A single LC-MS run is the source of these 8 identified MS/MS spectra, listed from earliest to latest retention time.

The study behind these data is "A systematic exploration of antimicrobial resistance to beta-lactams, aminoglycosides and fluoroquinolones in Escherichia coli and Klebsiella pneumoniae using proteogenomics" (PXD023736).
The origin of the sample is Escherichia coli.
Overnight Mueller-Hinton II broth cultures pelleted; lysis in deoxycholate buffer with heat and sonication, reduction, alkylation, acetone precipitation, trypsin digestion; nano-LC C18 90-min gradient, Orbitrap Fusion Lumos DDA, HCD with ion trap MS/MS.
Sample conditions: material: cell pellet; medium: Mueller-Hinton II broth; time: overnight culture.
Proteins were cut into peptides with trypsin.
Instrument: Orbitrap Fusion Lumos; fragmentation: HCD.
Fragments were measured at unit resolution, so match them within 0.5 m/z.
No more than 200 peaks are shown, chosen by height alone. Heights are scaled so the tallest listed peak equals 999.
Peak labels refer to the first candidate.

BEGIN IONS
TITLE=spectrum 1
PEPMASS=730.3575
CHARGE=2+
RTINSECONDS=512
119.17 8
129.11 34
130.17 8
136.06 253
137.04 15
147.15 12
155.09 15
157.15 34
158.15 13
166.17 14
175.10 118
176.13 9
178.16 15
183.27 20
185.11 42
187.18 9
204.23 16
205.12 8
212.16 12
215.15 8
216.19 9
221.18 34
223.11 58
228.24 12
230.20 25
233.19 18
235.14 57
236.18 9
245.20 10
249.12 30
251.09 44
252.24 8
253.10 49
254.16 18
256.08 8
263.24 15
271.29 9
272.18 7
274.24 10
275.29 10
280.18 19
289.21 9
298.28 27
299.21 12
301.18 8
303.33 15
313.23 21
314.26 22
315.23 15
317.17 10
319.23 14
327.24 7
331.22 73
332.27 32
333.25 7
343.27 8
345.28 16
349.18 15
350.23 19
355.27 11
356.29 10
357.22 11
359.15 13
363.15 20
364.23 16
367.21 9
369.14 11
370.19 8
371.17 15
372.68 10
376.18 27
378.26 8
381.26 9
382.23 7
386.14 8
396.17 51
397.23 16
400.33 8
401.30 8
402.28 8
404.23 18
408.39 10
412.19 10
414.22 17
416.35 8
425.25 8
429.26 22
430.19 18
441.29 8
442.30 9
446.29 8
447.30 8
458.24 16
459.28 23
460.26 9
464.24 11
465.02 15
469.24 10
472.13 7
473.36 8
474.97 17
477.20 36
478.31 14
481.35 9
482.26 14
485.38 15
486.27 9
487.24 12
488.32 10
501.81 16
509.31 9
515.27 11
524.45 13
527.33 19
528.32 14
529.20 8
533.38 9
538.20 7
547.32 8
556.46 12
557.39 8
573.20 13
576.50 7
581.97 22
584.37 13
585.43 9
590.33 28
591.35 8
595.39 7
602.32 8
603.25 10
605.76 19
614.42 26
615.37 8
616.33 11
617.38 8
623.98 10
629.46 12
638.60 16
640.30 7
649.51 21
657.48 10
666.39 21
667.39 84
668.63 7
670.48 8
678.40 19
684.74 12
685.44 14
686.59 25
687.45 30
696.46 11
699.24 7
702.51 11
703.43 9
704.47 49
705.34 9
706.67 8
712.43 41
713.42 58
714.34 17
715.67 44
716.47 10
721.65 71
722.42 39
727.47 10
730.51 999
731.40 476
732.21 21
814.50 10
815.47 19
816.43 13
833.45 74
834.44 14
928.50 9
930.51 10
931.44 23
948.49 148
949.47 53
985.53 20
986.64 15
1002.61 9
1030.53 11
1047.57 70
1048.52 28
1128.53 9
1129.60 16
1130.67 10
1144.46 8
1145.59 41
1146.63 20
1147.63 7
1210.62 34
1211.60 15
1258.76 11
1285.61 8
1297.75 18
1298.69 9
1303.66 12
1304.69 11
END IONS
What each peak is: 175.10 y(1) +R; 331.22 y(2) +R; 446.29 y(3) +D; 581.97 y(10)++; 185.11 b(2) +SP; 298.28 b(3) +I; 458.24 b(4) +C(cam); 515.27 b(5) +G; 1285.61 b(12); 313.23 y(2)-H2O; 314.26 y(2)-NH3; 429.26 y(3)-NH3; 1145.59 y(10)-NH3; 280.18 b(3)-H2O; 487.24 a(5); 721.65 precursor-H2O++; 1146.63 y(10)-NH3 iso1
Interpretation: SPIC(cam)GNSIGQDRR 99%
Modified residues: carbamidomethylation on C4; Calculated mass: 1458.6998 Da; Precursor error: +0.5 ppm; Source protein: Oligoribonuclease (orn, Q8XDP0)

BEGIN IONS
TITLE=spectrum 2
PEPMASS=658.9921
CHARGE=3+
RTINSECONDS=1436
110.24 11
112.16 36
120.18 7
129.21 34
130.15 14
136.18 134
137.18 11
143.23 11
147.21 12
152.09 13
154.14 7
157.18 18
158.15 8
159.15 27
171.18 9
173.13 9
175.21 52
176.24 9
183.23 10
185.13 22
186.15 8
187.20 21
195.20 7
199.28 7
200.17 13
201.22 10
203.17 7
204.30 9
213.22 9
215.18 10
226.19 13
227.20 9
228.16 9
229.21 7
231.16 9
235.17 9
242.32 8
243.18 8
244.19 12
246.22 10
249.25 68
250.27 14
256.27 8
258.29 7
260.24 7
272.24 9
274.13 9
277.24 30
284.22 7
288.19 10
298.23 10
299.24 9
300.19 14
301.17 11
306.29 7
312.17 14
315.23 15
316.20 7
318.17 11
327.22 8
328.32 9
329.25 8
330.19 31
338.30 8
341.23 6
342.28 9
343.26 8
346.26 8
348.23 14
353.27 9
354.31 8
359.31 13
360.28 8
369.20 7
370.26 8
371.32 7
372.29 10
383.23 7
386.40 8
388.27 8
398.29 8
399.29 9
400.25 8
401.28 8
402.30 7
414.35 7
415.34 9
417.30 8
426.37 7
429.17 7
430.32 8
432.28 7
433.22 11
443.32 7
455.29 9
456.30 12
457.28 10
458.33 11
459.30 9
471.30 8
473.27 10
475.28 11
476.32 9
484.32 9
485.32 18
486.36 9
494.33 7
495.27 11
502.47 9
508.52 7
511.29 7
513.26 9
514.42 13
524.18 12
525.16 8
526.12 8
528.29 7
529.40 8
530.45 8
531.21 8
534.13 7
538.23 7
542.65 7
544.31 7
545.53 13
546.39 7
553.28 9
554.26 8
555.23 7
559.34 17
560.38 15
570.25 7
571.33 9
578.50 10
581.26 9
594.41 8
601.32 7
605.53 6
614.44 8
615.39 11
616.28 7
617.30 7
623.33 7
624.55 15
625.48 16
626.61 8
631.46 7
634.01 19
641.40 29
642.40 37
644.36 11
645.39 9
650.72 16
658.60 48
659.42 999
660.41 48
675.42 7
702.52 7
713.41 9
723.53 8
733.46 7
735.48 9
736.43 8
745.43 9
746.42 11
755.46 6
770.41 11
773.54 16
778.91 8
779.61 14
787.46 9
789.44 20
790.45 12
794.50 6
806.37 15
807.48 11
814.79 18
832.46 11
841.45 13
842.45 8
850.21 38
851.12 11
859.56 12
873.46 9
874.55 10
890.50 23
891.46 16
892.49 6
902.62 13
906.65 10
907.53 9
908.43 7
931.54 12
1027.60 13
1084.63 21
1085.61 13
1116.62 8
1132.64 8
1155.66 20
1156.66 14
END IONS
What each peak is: 175.21 y(1) +R; 338.30 y(2) +Y; 475.28 y(3) +H; 789.44 y(7); 890.50 y(8) +T; 1027.60 y(9) +H; 514.42 y(9)++; 1084.63 y(10) +G; 1155.66 y(11) +A; 642.40 y(12)++ +Q; 814.79 y(15)++ +ASW; 850.21 y(16)++ +A; 277.24 b(2) +YL; 348.23 b(3) +A; 157.18 y(1)-H2O; 458.33 y(3)-NH3; 249.25 a(2); 110.24 immonium H; 136.18 immonium Y; 159.15 immonium W; 790.45 y(7) iso1; 1156.66 y(11) iso1
Interpretation: YLAASWQAGHTGSGLHYR 99%
Modified residues: none; Calculated mass: 1973.9496 Da; Precursor error: +2.4 ppm; Source protein: Rhomboid protease GlpG (glpG, Q8X6Z6)

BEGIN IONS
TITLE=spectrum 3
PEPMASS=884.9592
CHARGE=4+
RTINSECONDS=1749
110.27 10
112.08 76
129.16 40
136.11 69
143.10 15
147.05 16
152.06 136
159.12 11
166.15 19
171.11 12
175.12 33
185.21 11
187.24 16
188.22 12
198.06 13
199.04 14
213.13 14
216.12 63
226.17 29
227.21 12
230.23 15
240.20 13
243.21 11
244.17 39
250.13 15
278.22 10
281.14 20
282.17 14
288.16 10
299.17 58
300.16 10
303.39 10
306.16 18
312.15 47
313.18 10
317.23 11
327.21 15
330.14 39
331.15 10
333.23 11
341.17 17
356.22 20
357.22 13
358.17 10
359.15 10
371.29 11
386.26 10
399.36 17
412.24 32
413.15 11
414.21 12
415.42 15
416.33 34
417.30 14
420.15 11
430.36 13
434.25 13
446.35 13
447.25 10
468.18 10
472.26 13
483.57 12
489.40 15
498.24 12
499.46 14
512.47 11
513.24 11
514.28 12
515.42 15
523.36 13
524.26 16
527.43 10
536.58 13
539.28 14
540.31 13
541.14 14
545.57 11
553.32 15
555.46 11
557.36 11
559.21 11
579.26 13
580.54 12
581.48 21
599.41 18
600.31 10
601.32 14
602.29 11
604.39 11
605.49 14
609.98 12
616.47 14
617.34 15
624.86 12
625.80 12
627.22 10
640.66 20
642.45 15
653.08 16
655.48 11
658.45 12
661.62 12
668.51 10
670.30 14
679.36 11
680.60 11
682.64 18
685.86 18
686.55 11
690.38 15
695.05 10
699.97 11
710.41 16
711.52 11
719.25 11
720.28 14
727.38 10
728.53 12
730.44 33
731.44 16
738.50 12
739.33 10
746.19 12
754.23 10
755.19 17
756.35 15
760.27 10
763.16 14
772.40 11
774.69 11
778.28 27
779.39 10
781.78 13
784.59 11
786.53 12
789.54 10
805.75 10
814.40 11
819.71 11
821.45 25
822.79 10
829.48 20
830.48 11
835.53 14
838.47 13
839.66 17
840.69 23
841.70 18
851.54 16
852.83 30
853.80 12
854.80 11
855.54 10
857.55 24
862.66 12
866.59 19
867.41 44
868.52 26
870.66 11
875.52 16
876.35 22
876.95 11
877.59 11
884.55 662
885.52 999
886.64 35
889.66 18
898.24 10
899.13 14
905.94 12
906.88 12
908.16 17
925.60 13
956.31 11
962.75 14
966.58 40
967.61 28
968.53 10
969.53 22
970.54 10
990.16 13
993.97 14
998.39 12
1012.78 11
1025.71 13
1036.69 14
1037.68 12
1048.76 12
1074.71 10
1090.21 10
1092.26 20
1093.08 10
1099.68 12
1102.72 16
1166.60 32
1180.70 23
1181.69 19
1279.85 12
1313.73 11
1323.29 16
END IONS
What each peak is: 147.05 y(1) +K; 303.39 y(2) +R; 152.06 y(2)++; 489.40 y(4) +GE; 617.34 y(5) +Q; 730.44 y(6) +L; 829.48 y(7) +V; 966.58 y(8) +H; 1180.70 y(10) +TI; 1279.85 y(11) +V; 898.24 y(16)++; 962.75 y(17)++ +E; 1048.76 y(19)++ +TA; 1092.26 y(20)++ +S; 216.12 b(2) +NT; 317.23 b(3) +T; 430.36 b(4) +I; 527.43 b(5) +P; 299.17 b(3)-H2O; 110.27 immonium H; 731.44 y(6) iso1; 830.48 y(7) iso1; 967.61 y(8) iso1; 1181.69 y(10) iso1
Interpretation: NTTIPTKHSQVFSTAEDNQSAVTIHVLQGERK 99%
Modified residues: none; Calculated mass: 3535.8019 Da; Precursor error: +1.6 ppm; Source protein: Chaperone protein DnaK (dnaK, P0A6Z0)

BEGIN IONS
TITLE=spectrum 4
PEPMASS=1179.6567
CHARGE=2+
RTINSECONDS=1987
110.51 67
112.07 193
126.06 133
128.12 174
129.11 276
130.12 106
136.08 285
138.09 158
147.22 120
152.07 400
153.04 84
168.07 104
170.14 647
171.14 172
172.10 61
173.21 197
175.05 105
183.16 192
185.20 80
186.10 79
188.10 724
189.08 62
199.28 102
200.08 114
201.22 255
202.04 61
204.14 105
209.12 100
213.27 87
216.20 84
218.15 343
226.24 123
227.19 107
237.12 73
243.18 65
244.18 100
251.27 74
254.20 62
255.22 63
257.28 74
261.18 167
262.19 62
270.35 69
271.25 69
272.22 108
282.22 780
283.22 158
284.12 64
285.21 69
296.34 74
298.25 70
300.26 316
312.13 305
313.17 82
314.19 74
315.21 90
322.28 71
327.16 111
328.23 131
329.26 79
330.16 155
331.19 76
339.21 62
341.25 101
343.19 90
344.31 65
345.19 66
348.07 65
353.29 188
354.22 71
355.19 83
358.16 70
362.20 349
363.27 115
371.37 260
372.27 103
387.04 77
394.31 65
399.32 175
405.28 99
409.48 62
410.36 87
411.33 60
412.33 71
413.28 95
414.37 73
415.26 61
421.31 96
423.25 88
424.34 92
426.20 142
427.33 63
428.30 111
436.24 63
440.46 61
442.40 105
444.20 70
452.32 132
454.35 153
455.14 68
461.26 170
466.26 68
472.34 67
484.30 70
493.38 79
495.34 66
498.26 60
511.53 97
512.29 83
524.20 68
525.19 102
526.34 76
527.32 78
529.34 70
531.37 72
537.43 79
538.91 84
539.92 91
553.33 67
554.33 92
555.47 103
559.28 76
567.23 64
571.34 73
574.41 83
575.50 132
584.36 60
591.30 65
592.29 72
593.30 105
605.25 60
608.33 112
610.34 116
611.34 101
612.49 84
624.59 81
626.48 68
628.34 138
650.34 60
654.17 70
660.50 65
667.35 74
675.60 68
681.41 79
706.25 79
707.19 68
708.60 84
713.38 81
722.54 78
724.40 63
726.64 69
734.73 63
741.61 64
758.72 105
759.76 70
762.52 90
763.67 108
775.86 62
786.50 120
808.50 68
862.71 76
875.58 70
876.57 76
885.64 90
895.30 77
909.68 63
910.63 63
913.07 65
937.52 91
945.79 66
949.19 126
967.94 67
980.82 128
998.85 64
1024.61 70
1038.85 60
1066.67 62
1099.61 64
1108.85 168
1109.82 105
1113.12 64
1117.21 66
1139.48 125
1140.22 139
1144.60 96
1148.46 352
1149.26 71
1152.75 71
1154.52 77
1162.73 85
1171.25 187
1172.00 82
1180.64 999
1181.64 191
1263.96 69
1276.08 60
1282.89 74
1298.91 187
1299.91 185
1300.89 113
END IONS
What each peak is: 147.22 y(1) +K; 261.18 y(2) +N; 362.20 y(3) +T; 461.26 y(4) +V; 574.41 y(5) +L; 1298.91 y(11); 201.22 b(2) +VT; 300.26 b(3) +V; 399.32 b(4) +V; 571.34 b(6) +AT; 628.34 b(7) +G; 741.61 b(8) +I; 129.11 y(1)-H2O; 243.18 y(2)-H2O; 1152.75 y(10)-H2O; 183.16 b(2)-H2O; 282.22 b(3)-H2O; 452.32 b(5)-H2O; 173.21 a(2); 272.22 a(3); 371.37 a(4); 442.40 a(5); 363.27 y(3) iso1; 1299.91 y(11) iso1
Interpretation: VTVVATGIGM(ox)DKRPEITLVTNK 90%
Modified residues: oxidation on M10; Calculated mass: 2357.2988 Da; Precursor error: +0.0 ppm; Source protein: Cell division protein FtsZ (ftsZ, P0A9A8)

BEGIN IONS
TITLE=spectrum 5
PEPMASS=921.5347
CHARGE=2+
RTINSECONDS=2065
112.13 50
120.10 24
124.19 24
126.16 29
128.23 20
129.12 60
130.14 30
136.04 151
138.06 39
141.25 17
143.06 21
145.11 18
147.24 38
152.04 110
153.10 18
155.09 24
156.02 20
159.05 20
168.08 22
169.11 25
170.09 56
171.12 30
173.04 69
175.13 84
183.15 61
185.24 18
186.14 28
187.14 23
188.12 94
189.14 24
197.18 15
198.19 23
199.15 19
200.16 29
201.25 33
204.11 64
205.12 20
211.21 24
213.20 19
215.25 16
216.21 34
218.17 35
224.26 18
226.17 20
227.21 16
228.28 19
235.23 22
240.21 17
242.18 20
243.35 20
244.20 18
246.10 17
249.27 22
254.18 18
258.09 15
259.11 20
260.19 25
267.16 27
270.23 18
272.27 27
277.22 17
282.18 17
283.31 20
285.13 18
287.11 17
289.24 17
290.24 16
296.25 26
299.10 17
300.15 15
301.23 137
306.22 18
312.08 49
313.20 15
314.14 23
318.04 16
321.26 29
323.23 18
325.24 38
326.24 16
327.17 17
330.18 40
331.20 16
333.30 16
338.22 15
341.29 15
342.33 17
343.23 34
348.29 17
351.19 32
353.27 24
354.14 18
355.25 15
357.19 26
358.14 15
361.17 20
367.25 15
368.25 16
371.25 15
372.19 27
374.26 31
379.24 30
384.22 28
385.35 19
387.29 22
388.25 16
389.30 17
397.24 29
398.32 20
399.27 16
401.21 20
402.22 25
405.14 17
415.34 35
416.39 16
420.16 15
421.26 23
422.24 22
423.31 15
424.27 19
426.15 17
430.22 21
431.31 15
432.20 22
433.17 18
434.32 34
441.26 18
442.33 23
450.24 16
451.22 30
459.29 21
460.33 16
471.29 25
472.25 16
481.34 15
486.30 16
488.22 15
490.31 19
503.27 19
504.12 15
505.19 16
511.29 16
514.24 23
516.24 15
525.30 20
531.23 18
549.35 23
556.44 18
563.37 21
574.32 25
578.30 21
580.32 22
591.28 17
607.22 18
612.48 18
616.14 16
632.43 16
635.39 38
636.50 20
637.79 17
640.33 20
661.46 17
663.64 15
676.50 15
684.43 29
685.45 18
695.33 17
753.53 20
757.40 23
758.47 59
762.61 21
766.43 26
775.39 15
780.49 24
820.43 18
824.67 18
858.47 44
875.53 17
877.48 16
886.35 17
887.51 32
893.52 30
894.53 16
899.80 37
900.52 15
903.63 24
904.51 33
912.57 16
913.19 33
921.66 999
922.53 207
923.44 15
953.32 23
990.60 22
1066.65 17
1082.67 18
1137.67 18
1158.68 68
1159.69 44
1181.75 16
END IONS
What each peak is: 175.13 y(1) +R; 338.22 y(2) +Y; 451.22 y(3) +I; 607.22 y(5) +GV; 893.52 y(8) +ANT; 990.60 y(9) +P; 1158.68 y(11) +PA; 201.25 b(2) +VT; 314.14 b(3) +L; 415.34 b(4) +T; 684.43 b(6) +LR; 183.15 b(2)-H2O; 296.25 b(3)-H2O; 397.24 b(4)-H2O; 173.04 a(2); 912.57 precursor-H2O++; 136.04 immonium Y; 894.53 y(8) iso1; 1159.69 y(11) iso1
Interpretation: VTLTLRPAPANTGVIYR 99%
Modified residues: none; Calculated mass: 1841.0523 Da; Precursor error: +1.4 ppm; Source protein: UDP-3-O-acyl-N-acetylglucosamine deacetylase (lpxC, P0A727)

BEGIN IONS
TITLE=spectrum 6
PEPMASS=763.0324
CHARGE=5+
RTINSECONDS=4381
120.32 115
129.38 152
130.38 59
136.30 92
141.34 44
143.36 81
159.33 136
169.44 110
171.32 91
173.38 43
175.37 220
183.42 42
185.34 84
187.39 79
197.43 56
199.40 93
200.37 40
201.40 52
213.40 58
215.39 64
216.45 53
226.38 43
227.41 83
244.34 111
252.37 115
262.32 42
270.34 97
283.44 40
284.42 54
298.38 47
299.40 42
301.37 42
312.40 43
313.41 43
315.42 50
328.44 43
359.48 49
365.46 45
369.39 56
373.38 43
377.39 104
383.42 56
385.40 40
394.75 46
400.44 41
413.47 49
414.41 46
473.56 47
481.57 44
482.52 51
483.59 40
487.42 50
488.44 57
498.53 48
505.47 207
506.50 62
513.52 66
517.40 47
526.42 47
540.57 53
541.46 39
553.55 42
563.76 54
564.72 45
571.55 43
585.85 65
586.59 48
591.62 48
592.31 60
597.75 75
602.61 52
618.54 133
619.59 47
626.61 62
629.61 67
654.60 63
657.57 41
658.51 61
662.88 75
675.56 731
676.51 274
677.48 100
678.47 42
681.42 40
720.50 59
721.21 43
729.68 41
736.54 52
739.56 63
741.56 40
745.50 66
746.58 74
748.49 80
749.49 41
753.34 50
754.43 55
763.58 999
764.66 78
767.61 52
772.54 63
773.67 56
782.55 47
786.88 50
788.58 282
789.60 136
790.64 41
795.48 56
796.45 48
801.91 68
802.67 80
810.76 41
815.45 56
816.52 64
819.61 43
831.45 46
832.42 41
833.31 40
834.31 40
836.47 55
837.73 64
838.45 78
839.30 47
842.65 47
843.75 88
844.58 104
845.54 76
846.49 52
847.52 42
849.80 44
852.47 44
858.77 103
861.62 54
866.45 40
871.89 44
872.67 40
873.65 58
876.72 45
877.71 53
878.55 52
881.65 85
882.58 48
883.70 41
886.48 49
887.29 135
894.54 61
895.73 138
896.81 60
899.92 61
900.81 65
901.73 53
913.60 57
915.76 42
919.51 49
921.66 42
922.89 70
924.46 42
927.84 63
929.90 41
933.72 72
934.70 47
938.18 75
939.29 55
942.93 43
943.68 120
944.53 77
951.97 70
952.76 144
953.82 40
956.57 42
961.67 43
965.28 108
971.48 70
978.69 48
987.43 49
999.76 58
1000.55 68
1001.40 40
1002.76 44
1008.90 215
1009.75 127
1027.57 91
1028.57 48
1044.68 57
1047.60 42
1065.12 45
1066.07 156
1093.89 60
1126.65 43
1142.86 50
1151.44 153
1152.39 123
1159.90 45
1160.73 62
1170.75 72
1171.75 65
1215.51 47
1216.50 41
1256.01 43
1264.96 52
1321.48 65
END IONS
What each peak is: 175.37 y(1) +R; 377.39 y(3) +SD; 505.47 y(4) +Q; 618.54 y(5) +I; 675.56 y(6) +G; 788.58 y(7) +L; 1002.76 y(9) +TI; 1170.75 y(11) +PA; 244.34 b(2) +WG; 315.42 b(3) +A; 517.40 b(5) +SD; 895.73 b(16)++; 1093.89 b(20)++; 1151.44 b(21)++ +D; 1321.48 b(24)++ +KVI; 487.42 y(4)-H2O; 658.51 y(6)-NH3; 1008.90 b(18)++ or b(28)+++; 120.32 immonium F; 506.50 y(4) iso1; 619.59 y(5) iso1; 789.60 y(7) iso1; 1171.75 y(11) iso1
Interpretation: WGASDVHFVRPVHTVTLLLGDKVIPATILGIQSDR 90%
Modified residues: none; Calculated mass: 3810.0945 Da; Precursor error: +8.2 ppm; Source protein: Glycine--tRNA ligase beta subunit (glyS, P67031)

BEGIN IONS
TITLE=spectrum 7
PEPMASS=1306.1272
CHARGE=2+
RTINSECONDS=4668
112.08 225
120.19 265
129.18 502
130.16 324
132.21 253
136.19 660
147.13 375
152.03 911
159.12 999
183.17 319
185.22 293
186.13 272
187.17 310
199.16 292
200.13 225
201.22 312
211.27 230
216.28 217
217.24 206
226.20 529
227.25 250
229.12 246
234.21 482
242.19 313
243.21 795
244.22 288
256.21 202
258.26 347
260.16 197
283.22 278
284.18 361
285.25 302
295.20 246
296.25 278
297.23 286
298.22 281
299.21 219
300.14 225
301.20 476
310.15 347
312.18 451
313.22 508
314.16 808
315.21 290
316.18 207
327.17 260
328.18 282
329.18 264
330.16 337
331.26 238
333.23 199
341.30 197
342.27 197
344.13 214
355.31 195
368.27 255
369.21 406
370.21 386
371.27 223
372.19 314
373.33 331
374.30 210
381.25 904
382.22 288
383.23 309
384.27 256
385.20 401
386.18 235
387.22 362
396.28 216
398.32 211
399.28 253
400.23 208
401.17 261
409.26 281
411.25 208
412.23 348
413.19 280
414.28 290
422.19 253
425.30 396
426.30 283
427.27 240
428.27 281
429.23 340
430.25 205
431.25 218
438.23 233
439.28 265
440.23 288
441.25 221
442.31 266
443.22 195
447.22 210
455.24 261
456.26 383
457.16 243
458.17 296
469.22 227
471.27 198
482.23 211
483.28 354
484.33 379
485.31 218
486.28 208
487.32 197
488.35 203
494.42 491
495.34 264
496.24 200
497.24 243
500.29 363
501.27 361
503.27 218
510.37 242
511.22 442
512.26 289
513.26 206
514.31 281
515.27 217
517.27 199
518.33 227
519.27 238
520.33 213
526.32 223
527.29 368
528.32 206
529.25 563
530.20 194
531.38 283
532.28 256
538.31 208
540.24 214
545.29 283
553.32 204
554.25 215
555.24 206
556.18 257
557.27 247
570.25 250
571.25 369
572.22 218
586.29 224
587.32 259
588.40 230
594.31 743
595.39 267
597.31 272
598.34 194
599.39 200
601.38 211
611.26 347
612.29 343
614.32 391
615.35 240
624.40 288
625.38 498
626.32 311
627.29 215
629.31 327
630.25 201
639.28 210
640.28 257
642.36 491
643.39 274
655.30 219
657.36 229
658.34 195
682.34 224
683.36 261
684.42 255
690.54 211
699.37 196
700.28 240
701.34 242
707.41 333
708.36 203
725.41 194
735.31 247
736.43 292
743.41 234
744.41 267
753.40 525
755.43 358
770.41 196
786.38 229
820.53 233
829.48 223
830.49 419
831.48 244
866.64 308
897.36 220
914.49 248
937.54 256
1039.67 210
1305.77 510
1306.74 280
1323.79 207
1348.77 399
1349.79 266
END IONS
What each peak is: 147.13 y(1) +K; 234.21 y(2) +S; 381.25 y(3) +F; 494.42 y(4) +I; 625.38 y(5) +M; 753.40 y(6) +Q; 866.64 y(7) +L; 937.54 y(8) +A; 1323.79 y(12); 201.22 b(2) +EA; 387.22 b(3) +W; 629.31 b(5) +NQ; 700.28 b(6) +A; 129.18 y(1)-H2O; 736.43 y(6)-NH3; 369.21 b(3)-H2O; 483.28 b(4)-H2O; 611.26 b(5)-H2O; 682.34 b(6)-H2O; 683.36 b(6)-NH3; 786.38 a(7); 914.49 a(8); 120.19 immonium F; 159.12 immonium W; 382.22 y(3) iso1
Interpretation: EAWNQANQSGAMGDLTALQMIFSK 90%
Modified residues: none; Calculated mass: 2610.2207 Da; Precursor error: +7.3 ppm; Source protein: Probable protein adenylyltransferase Fic (fic, P20605)

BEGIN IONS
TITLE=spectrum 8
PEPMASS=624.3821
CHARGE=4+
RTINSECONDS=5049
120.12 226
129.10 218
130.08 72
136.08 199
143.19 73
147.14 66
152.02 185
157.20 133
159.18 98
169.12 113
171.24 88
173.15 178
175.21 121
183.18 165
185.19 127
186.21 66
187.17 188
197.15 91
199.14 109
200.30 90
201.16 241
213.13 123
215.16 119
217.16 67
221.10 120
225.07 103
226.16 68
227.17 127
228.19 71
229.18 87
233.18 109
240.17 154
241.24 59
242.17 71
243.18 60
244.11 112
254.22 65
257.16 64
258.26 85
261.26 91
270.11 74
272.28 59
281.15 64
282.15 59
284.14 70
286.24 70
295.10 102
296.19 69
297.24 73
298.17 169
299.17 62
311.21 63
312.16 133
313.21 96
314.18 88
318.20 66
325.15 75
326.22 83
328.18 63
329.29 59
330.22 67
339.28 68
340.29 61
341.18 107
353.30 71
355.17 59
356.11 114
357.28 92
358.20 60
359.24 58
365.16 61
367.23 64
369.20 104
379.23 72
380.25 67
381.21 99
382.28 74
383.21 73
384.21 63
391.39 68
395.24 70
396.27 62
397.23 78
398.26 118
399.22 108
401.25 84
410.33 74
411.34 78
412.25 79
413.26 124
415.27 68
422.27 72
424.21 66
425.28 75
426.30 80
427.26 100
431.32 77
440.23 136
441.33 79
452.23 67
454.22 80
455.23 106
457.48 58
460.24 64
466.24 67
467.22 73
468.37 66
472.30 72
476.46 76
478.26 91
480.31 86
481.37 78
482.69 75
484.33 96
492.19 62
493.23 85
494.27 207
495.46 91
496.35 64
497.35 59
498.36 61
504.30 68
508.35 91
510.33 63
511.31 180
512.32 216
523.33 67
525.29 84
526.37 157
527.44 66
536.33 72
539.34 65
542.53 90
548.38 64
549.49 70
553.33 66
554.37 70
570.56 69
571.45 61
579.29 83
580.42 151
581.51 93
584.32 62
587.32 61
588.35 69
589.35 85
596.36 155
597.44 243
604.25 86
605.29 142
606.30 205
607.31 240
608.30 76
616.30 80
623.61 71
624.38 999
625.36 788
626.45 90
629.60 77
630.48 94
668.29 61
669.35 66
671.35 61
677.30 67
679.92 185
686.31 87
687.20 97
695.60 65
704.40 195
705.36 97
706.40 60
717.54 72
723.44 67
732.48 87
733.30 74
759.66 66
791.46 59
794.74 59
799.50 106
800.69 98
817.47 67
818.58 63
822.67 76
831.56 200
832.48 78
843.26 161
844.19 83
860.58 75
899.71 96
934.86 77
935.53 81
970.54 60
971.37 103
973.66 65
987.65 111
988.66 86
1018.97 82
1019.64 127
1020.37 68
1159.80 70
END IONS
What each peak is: 175.21 y(1) +R; 476.46 y(4) +GML; 604.25 y(5) +Q; 732.48 y(6) +K; 860.58 y(7) +K; 973.66 y(8) +L; 1159.80 y(9) +W; 799.50 y(13)++; 843.26 y(14)++ +S; 899.71 y(15)++ +I; 970.54 y(17)++ +AA; 201.16 b(2) +IS; 258.26 b(3) +G; 173.15 a(2); 159.18 immonium W
Interpretation: ISGVTPAAISILLVWLKKQGMLR 99%
Modified residues: none; Calculated mass: 2493.4869 Da; Precursor error: +5.0 ppm; Source protein: tRNA uridine 5-carboxymethylaminomethyl modification enzyme MnmG (mnmG, Q8XAY0)